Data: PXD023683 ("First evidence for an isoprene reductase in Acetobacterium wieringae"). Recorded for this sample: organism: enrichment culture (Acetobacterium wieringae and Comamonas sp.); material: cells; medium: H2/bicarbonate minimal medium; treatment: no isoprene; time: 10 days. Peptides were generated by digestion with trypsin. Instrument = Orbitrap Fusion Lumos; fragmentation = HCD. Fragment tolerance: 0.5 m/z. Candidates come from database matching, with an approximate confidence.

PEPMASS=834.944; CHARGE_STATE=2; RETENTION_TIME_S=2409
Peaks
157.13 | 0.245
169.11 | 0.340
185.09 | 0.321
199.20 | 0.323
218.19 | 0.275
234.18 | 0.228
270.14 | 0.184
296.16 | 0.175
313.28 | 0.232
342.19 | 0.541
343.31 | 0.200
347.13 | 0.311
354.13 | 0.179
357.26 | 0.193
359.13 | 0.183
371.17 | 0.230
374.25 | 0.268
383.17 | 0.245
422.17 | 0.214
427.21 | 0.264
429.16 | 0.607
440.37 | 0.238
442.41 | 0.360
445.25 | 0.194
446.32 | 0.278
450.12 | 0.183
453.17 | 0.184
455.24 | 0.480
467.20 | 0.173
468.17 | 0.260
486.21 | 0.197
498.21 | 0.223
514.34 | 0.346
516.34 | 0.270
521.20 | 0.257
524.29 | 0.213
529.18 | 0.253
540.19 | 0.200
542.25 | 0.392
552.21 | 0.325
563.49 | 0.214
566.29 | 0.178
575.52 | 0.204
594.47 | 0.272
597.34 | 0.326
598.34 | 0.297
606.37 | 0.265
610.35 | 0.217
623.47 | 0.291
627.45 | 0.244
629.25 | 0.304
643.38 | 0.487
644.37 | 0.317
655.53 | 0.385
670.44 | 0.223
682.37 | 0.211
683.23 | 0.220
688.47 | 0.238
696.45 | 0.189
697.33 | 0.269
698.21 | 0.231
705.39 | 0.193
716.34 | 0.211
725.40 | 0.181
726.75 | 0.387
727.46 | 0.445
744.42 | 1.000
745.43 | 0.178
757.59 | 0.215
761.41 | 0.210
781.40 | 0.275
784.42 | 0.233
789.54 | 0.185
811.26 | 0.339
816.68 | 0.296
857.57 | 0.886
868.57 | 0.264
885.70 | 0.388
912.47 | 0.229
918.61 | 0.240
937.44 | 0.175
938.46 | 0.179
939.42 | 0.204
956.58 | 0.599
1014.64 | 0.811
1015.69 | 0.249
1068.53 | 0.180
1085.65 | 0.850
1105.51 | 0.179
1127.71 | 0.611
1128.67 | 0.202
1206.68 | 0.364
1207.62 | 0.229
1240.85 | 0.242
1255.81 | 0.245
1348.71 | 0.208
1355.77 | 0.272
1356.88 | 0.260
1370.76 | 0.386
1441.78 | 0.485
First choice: SPEDLLEQLQAAGVAK
Probability correct: 99%
PTMs: none
Fragment annotation:
y10	1014.64
y11	1127.71
b4	429.16
b5	542.25
y9	885.70
b6	655.53
b11-H2O	1206.68
a5	514.34
b2	185.09
y2	218.19
y13	1355.77
y6	516.34
y4	374.25
y9-NH3	868.57
y13 isotope	1356.88
y10 isotope	1015.69
a2	157.13
a6 or y7-NH3	627.45
y12	1240.85
b7	784.42
b8	912.47
y8	757.59
b5-H2O	524.29
y11 isotope	1128.67
y5	445.25
y4-NH3	357.26
b3-H2O	296.16